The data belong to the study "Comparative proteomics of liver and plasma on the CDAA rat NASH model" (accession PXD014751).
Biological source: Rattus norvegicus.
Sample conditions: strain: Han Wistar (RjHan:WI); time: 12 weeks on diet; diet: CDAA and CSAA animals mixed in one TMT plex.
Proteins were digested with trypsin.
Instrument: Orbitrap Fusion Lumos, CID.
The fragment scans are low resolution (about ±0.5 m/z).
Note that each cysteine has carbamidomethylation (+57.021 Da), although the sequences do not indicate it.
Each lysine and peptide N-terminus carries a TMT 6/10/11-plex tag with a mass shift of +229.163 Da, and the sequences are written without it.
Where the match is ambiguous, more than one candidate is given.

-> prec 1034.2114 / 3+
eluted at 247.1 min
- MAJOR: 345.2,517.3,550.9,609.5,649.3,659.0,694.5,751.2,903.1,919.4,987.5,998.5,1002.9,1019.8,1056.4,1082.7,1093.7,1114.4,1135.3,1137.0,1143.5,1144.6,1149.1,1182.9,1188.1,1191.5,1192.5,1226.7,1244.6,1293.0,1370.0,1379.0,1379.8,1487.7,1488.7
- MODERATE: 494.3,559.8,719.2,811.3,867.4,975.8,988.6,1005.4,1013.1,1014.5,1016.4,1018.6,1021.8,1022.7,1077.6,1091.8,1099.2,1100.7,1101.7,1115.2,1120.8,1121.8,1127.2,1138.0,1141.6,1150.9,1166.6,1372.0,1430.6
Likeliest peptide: NSAFPTGTIVVALLGWTSHSISDGN[+0.9840]GLR
Match probability: 0.95
Chemical formula: C135[13C]4H219N36[15N]O43
Calculated monoisotopic mass: 3099.6192 Da
Precursor mass error: -2.2 ppm
Matched intensity: 54%
Bond coverage: 17 of 27
Protein match: Prostaglandin reductase 1 (Ptgr1, P97584)
Observed mass: 3099.612 Da
Identified fragments:
| m/z | ion |
|---|---|
| 345.2 | y3 |
| 517.3 | y5 |
| 609.5 | b10++ |
| 649.3 | b4 |
| 659.0 | b11++ |
| 694.5 | b12++ |
| 719.2 | y7 |
| 867.4 | y25+++ |
| 919.4 | y9 |
| 987.5 | b8-H2O |
| 988.6 | b8-H2O M+1 |
| 1005.4 | b8 |
| 1056.4 | y10 |
| 1082.7 | b19-H2O++ |
| 1091.8 | b19++ |
| 1099.2 | y21++ |
| 1135.3 | b20++ |
| 1143.5 | y11 |
| 1144.6 | y11 M+1 |
| 1191.5 | b21++ |
| 1226.7 | y24++ |
| 1244.6 | y12 |
| 1293.0 | b23++ |
| 1379.0 | b25++ or y27++ |
| 1430.6 | y13 |
| 1487.7 | y14 |
| 1488.7 | y14 M+1 |